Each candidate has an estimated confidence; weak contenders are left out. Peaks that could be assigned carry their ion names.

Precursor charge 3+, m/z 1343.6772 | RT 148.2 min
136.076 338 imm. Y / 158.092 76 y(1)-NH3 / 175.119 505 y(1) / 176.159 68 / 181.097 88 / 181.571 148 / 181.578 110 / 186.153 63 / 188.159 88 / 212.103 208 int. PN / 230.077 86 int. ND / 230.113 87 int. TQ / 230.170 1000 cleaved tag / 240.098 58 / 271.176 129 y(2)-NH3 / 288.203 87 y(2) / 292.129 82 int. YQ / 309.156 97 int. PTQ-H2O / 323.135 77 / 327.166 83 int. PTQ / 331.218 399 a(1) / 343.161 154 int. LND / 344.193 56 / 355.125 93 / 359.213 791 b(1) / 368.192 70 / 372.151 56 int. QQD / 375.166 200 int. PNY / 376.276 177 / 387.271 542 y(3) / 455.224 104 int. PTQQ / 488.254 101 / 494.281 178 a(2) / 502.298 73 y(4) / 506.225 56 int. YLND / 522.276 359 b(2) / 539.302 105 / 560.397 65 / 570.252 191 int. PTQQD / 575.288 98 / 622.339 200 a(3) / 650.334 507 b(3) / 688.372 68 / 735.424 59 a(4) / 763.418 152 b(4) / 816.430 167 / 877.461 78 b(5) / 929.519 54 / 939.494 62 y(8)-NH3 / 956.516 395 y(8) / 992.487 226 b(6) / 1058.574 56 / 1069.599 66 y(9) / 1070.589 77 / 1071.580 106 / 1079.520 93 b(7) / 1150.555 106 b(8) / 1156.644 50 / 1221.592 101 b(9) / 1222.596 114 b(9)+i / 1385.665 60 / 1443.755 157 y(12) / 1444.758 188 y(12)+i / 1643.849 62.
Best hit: (tmt)-EYQLNDSAAYYLNDLDRIAQPNYIPTQQDVLR (firm, 99%)
Mods: a TMT 6/10/11-plex tag on the N-terminus
Chemical formula: C176[13C]4H275N46[15N]O58
Intensity explained: 79%
Protein: Guanine nucleotide-binding protein G(i) subunit alpha-1 (Gnai1, B2RSH2)
Position in protein: 145-176
Protein's organism: Mus musculus

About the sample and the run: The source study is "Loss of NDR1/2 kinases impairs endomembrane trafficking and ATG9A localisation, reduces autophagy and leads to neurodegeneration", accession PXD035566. Species sampled: Mus musculus. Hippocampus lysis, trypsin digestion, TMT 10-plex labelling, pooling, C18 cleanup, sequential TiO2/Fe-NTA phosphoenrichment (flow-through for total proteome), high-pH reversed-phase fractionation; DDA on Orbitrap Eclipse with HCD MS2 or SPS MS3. Sample conditions: strain: C57BL/6J background; material: hippocampus; time: postnatal day 20; extract: total proteome (phospho-enrichment flow-through), high-pH reversed-phase fraction; tmt mix: 5 control and 5 Ndr1/2 double knockout hippocampi; fraction: high-pH fraction 4. The sample was digested using trypsin. The fragmentation method was HCD, and the measurements were made on Orbitrap Eclipse.